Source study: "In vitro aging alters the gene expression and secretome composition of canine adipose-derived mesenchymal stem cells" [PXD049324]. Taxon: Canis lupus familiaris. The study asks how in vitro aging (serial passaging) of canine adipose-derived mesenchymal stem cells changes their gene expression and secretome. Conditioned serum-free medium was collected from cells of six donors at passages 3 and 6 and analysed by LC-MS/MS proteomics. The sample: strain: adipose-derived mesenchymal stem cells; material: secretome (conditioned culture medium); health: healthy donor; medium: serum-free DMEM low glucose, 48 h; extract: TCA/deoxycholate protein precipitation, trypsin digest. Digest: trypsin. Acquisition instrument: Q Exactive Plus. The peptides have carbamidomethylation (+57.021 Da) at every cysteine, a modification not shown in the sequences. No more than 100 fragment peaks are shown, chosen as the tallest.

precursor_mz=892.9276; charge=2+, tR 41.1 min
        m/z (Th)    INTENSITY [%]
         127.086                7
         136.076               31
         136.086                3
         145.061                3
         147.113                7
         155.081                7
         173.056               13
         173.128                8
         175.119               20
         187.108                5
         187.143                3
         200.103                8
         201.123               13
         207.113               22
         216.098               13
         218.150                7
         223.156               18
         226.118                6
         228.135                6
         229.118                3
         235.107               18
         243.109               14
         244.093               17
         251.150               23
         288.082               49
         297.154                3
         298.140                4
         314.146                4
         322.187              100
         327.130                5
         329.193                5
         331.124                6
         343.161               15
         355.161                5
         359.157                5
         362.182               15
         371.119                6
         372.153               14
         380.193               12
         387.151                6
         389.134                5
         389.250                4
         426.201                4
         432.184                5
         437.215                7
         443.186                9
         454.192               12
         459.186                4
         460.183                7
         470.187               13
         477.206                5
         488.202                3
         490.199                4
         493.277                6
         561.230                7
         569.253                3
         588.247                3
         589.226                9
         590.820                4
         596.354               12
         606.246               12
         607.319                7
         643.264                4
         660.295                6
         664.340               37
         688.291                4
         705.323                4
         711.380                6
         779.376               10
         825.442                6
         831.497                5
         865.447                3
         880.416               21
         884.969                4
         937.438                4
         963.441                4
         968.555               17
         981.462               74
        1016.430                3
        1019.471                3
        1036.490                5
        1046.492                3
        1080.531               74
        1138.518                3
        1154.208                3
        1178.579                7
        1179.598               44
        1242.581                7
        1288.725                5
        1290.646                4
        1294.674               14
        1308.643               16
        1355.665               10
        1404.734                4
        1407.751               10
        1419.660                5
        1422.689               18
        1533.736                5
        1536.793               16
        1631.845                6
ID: YAQNEVVTTDNLDFR, 0.99
Modified residues: none
Molecular formula: C77H117N21O28
Precursor error: +1.7 ppm
Share of listed intensity explained: 57%
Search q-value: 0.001
Neutral mass: 1783.841 Da
Cleavage: one end was not made by the enzyme
Stretches of unproven order: Y1-A2, T9-D10, N11-L12
Peak identities: 136.076 [immonium Y], 173.128 [int VT-CO], 175.119 [y1], 200.103 [int AQ], 201.123 [int VT], 207.113 [a2], 216.098 [int NE-CO], 228.135 [int NL], 229.118 [int EV], 235.107 [b2], 243.109 [int QN], 244.093 [int NE], 314.146 [int AQN], 322.187 [y2], 331.124 [int TDN], 343.161 [int NEV], 372.153 [int QNE], 437.215 [y3], 443.186 [int AQNE], 460.183 [b4-NH3], 477.206 [b4], 589.226 [b5-NH3], 606.246 [b5], 664.340 [y5], 688.291 [b6-NH3], 705.323 [b6], 880.416 [y7], 981.462 [y8], 1080.531 [y9], 1179.598 [y10], 1308.643 [y11], 1422.689 [y12]